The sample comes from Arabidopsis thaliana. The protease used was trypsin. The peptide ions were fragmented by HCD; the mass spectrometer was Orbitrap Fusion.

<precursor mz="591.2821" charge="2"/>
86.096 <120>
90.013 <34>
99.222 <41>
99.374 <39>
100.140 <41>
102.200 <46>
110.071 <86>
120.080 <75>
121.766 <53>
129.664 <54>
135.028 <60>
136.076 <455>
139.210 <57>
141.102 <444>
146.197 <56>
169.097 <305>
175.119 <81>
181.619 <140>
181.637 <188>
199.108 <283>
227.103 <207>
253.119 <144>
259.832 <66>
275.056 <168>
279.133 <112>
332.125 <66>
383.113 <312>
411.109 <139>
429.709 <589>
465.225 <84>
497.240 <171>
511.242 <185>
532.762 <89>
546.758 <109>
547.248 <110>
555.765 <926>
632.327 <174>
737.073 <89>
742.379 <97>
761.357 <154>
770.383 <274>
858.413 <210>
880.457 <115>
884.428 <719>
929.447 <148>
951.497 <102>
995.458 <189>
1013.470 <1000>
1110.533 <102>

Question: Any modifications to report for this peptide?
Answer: Nope.

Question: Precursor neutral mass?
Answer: 1180.550 Da, calculated as (m/z − 1.00728) × 2.

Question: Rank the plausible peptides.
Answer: APENFRVDYA [almost certain]

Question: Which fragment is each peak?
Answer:
imm. F: 120.080
imm. Y: 136.076
a_2: 141.102
b_2: 169.097
internal PE-28: 199.108
internal PE: 227.103
y_2: 253.119
b_8^2: 465.225
b_9^2: 546.758
y_9-17^2: 547.248
y_9^2: 555.765
y_6: 770.383
y_7: 884.428
b_8: 929.447
y_8-18: 995.458
y_8: 1013.470
y_9: 1110.533

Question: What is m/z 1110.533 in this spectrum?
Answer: m/z 1110.533 is identified as y_9, representing the last 9 residues (PENFRVDYA), charge 1+.